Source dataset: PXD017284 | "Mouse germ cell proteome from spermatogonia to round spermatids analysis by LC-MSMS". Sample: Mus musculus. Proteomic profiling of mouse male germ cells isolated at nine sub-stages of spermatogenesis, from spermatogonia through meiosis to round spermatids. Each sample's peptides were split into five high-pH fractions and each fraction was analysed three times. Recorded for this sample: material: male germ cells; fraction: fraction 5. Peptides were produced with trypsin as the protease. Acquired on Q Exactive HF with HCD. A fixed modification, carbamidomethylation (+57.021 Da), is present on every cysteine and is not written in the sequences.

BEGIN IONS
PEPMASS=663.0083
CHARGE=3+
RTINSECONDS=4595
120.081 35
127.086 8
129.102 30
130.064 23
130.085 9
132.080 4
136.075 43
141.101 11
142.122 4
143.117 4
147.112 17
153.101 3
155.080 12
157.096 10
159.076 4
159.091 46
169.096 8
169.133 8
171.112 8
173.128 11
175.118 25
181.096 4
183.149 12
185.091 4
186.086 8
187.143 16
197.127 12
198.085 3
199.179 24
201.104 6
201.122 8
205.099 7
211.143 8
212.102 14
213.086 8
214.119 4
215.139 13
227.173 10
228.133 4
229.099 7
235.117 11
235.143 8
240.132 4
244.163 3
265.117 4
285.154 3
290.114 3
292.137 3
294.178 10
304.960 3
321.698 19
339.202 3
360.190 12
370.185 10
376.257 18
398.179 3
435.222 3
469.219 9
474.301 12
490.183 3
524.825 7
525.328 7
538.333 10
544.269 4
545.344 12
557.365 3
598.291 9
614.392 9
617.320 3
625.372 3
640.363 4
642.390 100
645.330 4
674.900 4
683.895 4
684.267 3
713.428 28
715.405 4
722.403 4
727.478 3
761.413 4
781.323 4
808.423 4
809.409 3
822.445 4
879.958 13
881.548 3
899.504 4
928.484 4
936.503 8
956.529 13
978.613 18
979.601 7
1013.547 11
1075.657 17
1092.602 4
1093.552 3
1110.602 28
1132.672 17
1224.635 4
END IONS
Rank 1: MPDGGYPHGPPGPLGLLGVR
Chance of being right: 0.99
Modified residues: none; Formula: C90H139N25O24S; Calculated mass: 1986.0146 Da; Error: -5.8 ppm; Matched intensity: 18%; Organism: Mus musculus; Stretches of unproven order: G4-Y6, P7-H8, G12-P13, L16-V19
Fragment annotation:
136.075	Y immonium
175.118	y(1)
201.104	a(2)
229.099	b(2)
538.333	y(11)²⁺
557.365	y(5)
614.392	y(6)
683.895	y(14)²⁺
727.478	y(7)
822.445	y(17)²⁺
879.958	y(18)²⁺
881.548	y(9)
928.484	y(19)²⁺
978.613	y(10)
1075.657	y(11)
1132.672	y(12)